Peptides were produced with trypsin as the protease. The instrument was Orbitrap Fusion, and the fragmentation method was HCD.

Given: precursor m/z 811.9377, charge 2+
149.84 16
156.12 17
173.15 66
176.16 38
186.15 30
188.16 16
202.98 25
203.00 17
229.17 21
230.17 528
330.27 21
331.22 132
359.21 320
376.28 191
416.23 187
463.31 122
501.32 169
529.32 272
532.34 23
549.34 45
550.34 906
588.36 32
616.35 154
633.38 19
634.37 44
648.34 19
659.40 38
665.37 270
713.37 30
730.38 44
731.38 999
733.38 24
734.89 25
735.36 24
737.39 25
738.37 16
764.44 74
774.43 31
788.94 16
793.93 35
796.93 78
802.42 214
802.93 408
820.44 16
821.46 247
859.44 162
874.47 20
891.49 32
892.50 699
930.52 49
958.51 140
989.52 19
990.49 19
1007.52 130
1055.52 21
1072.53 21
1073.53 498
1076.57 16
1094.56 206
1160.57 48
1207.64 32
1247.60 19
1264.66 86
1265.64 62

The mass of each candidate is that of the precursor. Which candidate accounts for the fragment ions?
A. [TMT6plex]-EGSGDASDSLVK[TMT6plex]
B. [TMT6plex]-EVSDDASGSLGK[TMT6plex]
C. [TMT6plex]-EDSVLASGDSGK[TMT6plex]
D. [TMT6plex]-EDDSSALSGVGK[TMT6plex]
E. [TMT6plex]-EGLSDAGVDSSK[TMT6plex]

E, which is [TMT6plex]-EGLSDAGVDSSK[TMT6plex]. Matched ions (b and y): 6 for A, 4 for B, 4 for C, 4 for D and 22 for E.

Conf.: firm, 99%
Peaks accounted for:
| m/z | ion |
|---|---|
| 731.38 | b5 |
| 550.34 | y3 |
| 892.50 | y7 |
| 230.17 | cleaved tag |
| 1073.53 | b9 |
| 802.93 | parent-H2O++ |
| 359.21 | b1 |
| 529.32 | b3 |
| 665.37 | y4 |
| 821.46 | y6 |
| 802.42 | b6 |
| 1094.56 | y9 |
| 376.28 | y1 |
| 416.23 | b2 |
| 501.32 | a3 |
| 859.44 | b7 |
| 616.35 | b4 |
| 958.51 | b8 |
| 331.22 | a1 |
| 1007.52 | y8 |
| 463.31 | y2 |
| 1264.66 | y11 |
| 764.44 | y5 |
| 930.52 | a8 |
| 1160.57 | b10 |
| 1207.64 | y10 |
| 588.36 | a4 |
| 774.43 | a6 |
| 713.37 | b5-H2O |
| 532.34 | y3-H2O |
| 1055.52 | b9-H2O |
| 648.34 | y4-NH3 |
| 990.49 | y8-NH3 |
| 989.52 | y8-H2O |
| 1247.60 | b11 |